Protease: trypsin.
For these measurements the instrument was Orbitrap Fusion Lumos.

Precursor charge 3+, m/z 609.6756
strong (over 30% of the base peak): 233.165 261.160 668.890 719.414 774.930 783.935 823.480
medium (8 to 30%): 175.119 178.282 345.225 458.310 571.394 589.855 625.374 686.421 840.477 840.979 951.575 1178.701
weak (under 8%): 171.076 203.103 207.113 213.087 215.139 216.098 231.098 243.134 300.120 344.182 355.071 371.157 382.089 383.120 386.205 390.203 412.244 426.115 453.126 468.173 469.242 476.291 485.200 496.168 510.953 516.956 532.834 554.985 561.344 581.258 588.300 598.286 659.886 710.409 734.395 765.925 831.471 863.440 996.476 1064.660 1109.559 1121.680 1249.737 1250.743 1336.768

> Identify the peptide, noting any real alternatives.
FLETSAGGLKHDIIGLR (99%)

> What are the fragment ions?
175.119	y1
345.225	y3
458.310	y4
571.394	y5
686.421	y6
823.480	y7
412.244	y7++
951.575	y8
476.291	y8++
1064.660	y9
532.834	y9++
1121.680	y10
561.344	y10++
1178.701	y11
589.855	y11++
1249.737	y12
625.374	y12++
1336.768	y13
668.890	y13++
719.414	y14++
783.935	y15++
840.477	y16++
261.160	b2
390.203	b3
659.886	y13-H2O++
710.409	y14-H2O++
774.930	y15-H2O++
831.471	y16-H2O++
233.165	a2
203.103	ET-CO internal
213.087	ET-H2O internal
215.139	LE-CO internal
216.098	SAG internal
231.098	ET internal
243.134	LE internal
344.182	LET internal
840.979	y16++ M+1
1250.743	y12 M+1